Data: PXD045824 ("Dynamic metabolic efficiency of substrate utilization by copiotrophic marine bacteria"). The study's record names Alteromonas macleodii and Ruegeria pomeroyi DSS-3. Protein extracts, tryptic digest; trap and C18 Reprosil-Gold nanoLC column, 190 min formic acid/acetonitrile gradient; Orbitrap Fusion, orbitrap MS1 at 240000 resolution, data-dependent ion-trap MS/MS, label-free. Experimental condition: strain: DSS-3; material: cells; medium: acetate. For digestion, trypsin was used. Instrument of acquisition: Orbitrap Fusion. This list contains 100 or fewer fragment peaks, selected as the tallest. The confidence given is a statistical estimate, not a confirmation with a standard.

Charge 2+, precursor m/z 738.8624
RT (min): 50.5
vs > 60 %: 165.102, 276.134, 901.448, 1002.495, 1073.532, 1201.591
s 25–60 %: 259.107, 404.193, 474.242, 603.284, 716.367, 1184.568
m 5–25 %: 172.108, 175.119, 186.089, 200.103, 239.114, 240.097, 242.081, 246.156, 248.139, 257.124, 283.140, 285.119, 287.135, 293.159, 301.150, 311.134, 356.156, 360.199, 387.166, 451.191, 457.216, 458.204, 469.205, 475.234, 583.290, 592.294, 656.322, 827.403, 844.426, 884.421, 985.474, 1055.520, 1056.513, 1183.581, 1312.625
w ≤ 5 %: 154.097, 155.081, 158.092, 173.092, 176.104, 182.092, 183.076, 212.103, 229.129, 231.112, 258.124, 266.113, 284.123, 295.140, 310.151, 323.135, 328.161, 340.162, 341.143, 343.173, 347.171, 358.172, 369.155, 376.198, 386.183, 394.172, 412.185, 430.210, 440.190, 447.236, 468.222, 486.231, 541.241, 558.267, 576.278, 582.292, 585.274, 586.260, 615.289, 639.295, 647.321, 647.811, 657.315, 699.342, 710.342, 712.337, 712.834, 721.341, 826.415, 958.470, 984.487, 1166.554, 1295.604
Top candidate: FQQATGQLENNAR (prob. 99%)
PTMs: none
Elemental formula: C61H97N21O22
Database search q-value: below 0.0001
Protein match: Large ribosomal subunit protein uL29 (rpmC, Q5LW50)
Position in protein: 30-42
Neutral mass: 1475.710 Da
Interpreted peaks:
155.08,AT-H2O internal
158.09,y1-NH3+
172.11,QA-CO internal
173.09,AT internal
175.12,y1+
186.09,GQ internal
200.10,QA internal
229.13,y2-NH3+
246.16,y2+
248.14,a2+
257.12,QQ internal
258.12,b2-H2O+
259.11,b2-NH3+
276.13,b2+
283.14,QAT-H2O internal
287.14,TGQ internal
301.15,QAT internal
328.16,QQA internal
343.17,y3-NH3+
358.17,QATG internal
360.20,y3+
376.20,a3+
386.18,b3-H2O+
387.17,b3-NH3+
404.19,b3+
447.24,a4+
457.22,b4-H2O+
458.20,b4-NH3+
474.24,y4+
475.23,b4+
558.27,b5-H2O+
576.28,b5+
585.27,y5-H2O+
586.26,y5-NH3+
592.29,y11-H2O++
603.28,y5+
615.29,b6-H2O+
656.32,y12-H2O++
699.34,y6-NH3+
716.37,y6+
826.42,y7-H2O+
827.40,y7-NH3+
844.43,y7+
884.42,y8-NH3+
901.45,y8+
984.49,y9-H2O+
985.47,b9-H2O+
1002.50,y9+
1055.52,y10-H2O+
1056.51,y10-NH3+
1073.53,y10+
1183.58,y11-H2O+
1184.57,y11-NH3+
1201.59,y11+
1312.63,y12-NH3+